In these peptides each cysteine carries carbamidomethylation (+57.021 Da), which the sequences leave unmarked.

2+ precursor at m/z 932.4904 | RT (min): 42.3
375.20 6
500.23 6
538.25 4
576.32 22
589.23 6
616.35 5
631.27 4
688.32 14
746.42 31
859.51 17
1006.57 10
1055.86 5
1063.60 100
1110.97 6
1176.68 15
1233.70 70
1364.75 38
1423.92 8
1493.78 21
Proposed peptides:
  AVAEEMGIGFLGIGFQPK (confident)
Mods: none
Precursor error: +3.3 ppm
Cleavages seen: 9 of 17
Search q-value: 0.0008
Annotation: 576.32 = y5+ | 746.42 = y7+ | 859.51 = y8+ | 1006.57 = y9+ | 1063.60 = y10+ | 1176.68 = y11+ | 1233.70 = y12+ | 1364.75 = y13+ | 1493.78 = y14+ | 500.23 = b5+ | 631.27 = b6+

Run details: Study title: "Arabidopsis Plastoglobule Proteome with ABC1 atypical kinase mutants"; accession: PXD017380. This sample is of Arabidopsis thaliana origin. The sample: strain: Col-0; time: 2.5 weeks growth; medium: soil, 16 hour photoperiod. Proteins were subjected to digestion with trypsin. Acquisition was done on Q Exactive.